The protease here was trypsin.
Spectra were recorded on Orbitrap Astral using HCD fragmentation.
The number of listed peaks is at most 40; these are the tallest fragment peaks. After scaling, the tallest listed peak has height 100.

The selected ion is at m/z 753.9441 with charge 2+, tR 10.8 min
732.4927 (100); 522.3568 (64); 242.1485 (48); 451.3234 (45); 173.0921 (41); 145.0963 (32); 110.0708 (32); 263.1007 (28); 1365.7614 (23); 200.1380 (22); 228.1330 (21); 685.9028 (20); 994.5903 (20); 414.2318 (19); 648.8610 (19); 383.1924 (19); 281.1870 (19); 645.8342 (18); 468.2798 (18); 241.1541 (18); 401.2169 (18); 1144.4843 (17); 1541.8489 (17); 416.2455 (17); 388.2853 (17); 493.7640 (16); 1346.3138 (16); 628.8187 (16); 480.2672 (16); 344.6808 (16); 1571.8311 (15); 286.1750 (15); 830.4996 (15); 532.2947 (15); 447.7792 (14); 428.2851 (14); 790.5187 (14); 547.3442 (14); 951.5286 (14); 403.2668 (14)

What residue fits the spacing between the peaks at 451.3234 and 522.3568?
Taking the difference yields 71.0334, in agreement with alanine (A), residue mass 71.0371.

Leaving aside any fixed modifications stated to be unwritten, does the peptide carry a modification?
Yes; a TMTpro tag on K11.

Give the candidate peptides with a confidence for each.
{"TALQVFDPLAK(+304.21)": "99%"}

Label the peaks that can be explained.
a2 145.0963 | b2 173.0921 | b3 286.1750 | b4 414.2318 | y1 451.3234 | y2 522.3568 | y4 732.4927 | y5-NH3 830.4996 | y6 994.5903

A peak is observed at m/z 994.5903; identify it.
Peak m/z 994.5903 -> y6: the last 6 residues (FDPLAK), charge 1+.

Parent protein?
Synaptojanin-2 (SYNJ2, O15056), residues 1485 to 1495.